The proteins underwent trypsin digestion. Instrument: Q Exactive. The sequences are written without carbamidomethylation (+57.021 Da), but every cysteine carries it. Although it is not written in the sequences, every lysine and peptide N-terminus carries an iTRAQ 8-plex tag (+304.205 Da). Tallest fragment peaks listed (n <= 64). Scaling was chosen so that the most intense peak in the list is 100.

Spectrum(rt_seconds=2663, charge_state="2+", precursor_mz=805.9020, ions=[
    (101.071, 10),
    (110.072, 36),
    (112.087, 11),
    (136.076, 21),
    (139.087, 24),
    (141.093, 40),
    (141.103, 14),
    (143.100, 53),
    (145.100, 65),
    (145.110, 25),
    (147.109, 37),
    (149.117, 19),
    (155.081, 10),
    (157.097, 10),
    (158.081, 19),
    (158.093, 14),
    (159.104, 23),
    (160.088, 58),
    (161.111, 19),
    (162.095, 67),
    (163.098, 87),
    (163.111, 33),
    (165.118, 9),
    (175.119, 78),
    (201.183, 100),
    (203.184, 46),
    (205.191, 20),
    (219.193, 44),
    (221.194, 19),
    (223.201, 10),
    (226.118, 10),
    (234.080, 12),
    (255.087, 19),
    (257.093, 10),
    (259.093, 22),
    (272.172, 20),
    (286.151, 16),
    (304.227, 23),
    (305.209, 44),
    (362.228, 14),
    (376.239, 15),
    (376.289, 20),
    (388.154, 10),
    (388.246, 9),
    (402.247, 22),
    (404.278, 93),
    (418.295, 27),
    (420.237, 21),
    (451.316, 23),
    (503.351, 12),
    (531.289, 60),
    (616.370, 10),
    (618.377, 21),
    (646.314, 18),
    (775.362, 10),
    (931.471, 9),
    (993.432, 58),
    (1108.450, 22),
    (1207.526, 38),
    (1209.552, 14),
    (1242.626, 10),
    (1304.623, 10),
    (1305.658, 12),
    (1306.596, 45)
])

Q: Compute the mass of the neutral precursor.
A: The value is 1609.789 Da, the product of (m/z − 1.00728) and 2.

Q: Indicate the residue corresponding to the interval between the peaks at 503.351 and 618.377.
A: Observed 115.026, residue mass 115.027, matched to aspartate (D).

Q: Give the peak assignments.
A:
mz,ion
175.119,y1 +R
402.247,y3 +VQ
531.289,y4 +E
646.314,y5 +D
775.362,y6 +E
993.432,y8 +SM
1108.450,y9 +D
1207.526,y10 +V
404.278,b1 +V
503.351,b2 +V
618.377,b3 +D
1209.552,b8
158.093,y1-NH3
286.151,y2-NH3
376.289,a1
101.071,imm. Q
112.087,imm. R-NH3

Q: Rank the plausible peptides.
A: {"VVDSMEDEVQR": "high, 99%"}

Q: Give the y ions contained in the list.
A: y1, y3, y4, y5, y6, y8, y9 and y10.